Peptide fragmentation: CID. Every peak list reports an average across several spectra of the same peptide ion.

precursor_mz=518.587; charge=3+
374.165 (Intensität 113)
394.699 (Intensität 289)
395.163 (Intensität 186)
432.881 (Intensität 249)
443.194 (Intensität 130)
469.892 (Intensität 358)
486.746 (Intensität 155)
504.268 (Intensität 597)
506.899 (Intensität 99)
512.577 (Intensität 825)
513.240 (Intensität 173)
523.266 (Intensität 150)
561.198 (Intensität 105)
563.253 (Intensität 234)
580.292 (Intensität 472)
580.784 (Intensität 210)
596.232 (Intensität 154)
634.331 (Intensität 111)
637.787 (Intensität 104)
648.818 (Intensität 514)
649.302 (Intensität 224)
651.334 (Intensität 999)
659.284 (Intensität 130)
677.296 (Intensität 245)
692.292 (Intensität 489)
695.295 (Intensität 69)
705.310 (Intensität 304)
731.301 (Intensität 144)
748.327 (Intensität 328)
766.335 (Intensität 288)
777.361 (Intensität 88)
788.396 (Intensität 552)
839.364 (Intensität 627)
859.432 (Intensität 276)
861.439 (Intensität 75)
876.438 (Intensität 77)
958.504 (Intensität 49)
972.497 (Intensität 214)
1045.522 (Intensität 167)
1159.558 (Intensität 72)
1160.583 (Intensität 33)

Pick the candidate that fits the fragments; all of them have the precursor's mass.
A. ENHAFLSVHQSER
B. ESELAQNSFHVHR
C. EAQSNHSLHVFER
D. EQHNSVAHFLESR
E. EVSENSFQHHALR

Answer: D
Count of matched b and y ions: 0 for A, 0 for B, 0 for C, 15 for D and 0 for E.

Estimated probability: 99%
Annotated peaks: 651.334 (y5), 512.577 (prec-18(3+)), 504.268 (y4), 788.396 (y6), 648.818 (y11(2+)), 580.292 (y10(2+)), 748.327 (b7-18), 394.699 (y6(2+)), 766.335 (b7), 859.432 (y7), 432.881 (y11(3+)), 677.296 (b6-18), 580.784 (y10(2+) 13C), 395.163 (b3), 1045.522 (y9), 596.232 (b5), 523.266 (y9(2+)), 443.194 (b8-18(2+)), 374.165 (y3-17), 637.787 (b11-18(2+)), 777.361 (prec(2+)), 1159.558 (y10), 695.295 (b6), 958.504 (y8)